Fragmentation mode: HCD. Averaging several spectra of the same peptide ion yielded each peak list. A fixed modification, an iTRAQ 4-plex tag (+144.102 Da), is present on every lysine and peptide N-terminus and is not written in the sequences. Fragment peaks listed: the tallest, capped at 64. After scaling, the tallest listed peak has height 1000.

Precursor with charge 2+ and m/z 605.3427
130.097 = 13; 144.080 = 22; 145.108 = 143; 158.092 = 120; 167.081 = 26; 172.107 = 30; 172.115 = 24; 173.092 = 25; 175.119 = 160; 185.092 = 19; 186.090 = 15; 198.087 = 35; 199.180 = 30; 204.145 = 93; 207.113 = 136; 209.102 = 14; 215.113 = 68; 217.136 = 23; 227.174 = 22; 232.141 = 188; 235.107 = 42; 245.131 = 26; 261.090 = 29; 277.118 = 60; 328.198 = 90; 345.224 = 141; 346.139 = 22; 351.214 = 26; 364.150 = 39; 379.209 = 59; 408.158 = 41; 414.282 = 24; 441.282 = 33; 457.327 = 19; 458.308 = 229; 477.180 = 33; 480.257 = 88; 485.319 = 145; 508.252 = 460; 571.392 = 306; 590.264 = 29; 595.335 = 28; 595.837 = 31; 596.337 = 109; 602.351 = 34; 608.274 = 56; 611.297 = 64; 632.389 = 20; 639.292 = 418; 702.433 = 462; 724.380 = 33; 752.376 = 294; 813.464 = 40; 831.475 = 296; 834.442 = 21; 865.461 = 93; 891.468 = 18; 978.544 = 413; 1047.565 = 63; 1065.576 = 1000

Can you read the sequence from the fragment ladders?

For precursor m/z 605.3427 and charge 2+: neutral mass 1208.671 Da.

y series, read from the C-terminus, beginning at water plus a proton (19.018):
y1 175.119: +156.101 = R
y3 345.224: +170.105 = maybe A + V, or G + L/I; order not shown
y4 458.308: +113.084 = L/I
y5 571.392: +113.084 = L/I
y6 702.433: +131.041 = M
y7 831.475: +129.042 = E
Last y ion to whole peptide (MH+): 378.20 = maybe A + Y, or F + S, or H + P, after taking off the terminal +144.10; order not shown

Series: b; read from: N-terminus; start: a proton (1.007):
b1 232.141: +231.134 = S with the terminal +144.10
b2 379.209: +147.068 = F
b3 508.252: +129.043 = E
b4 639.292: +131.040 = M
b5 752.376: +113.084 = L/I
b6 865.461: +113.085 = L/I
b7 978.544: +113.083 = L/I
From the final b ion to the full peptide (MH+, water subtracted): 213.12 = maybe G + R, or N + V; order not shown

Between the cleavages of b 978.544 and y 175.119, by the precursor mass: 57.02 = G

The matching peptide is SFEMLILGR; 1208.671 Da is its calculated mass. The steps do not tell L from I, so the letters chosen there are not shown by the ladders.

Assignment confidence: firm
Fragment annotation: y1 at 175.119 | y3 at 345.224 | y4 at 458.308 | y5 at 571.392 | y6 at 702.433 | y7 at 831.475 | b1 at 232.141 | b2 at 379.209 | b3 at 508.252 | b4 at 639.292 | b5 at 752.376 | b6 at 865.461 | b7 at 978.544 | y1-NH3 at 158.092 | y2-NH3 at 215.113 | y3-NH3 at 328.198 | y4-NH3 at 441.282 | y7-H2O at 813.464 | a1 at 204.145 | a2 at 351.214 | a3 at 480.257 | a4 at 611.297 | a5 at 724.380 | precursor-H2O^2 at 596.337 | LI-CO internal at 199.180 | ML-CO internal at 217.136 | LI internal at 227.174 | ML internal at 245.131 | EM internal at 261.090 | FE internal at 277.118 | FEM internal at 408.158 | cleaved tag at 145.108